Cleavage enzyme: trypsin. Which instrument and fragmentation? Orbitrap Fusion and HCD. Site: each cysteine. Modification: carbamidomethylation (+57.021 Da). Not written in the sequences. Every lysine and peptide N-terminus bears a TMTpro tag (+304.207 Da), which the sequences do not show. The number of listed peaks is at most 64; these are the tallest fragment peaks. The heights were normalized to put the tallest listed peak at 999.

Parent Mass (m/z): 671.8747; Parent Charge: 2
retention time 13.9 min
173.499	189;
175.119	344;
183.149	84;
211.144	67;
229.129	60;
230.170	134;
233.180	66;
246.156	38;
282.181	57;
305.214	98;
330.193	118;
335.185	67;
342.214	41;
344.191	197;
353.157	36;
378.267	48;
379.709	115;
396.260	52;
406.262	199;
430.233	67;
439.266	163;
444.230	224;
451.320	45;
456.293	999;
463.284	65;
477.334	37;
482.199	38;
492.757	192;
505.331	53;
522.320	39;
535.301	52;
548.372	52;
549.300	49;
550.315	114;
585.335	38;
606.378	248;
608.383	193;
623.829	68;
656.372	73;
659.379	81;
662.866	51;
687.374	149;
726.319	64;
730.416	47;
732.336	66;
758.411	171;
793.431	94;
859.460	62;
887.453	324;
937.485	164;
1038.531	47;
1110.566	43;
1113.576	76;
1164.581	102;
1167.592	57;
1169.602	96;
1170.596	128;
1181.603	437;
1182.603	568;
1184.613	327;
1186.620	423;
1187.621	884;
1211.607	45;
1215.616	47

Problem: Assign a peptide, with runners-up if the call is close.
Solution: TGSHAEPLAR, 0.99

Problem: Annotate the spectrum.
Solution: 175.119 y1+, 183.149 internal PL-CO, 211.144 internal PL, 229.129 y2-NH3+, 246.156 y2+, 282.181 internal PLA, 305.214 intact tag, 342.214 y3-NH3+, 353.157 internal GSHA, 378.267 a1+, 379.709 b5++, 406.262 b1+, 439.266 y4-NH3+, 444.230 b6++, 456.293 y4+, 463.284 b2+, 492.757 b7++, 522.320 a3+, 549.300 b8++, 550.315 b3+, 585.335 y5+, 656.372 y6+, 659.379 a4+, 662.866 parent-H2O++, 687.374 b4+, 730.416 a5+, 758.411 b5+, 793.431 y7+, 859.460 a6+, 887.453 b6+, 937.485 y9+

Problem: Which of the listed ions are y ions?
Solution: y1, y2, y4, y5, y6, y7 and y9.

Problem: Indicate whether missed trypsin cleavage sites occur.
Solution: Missed cleavages: none.

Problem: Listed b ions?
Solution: b1, b2, b3, b4, b5, b6, b7 and b8.

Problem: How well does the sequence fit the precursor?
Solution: Compared with the calculated m/z (671.8736), the error amounts to +1.7 ppm.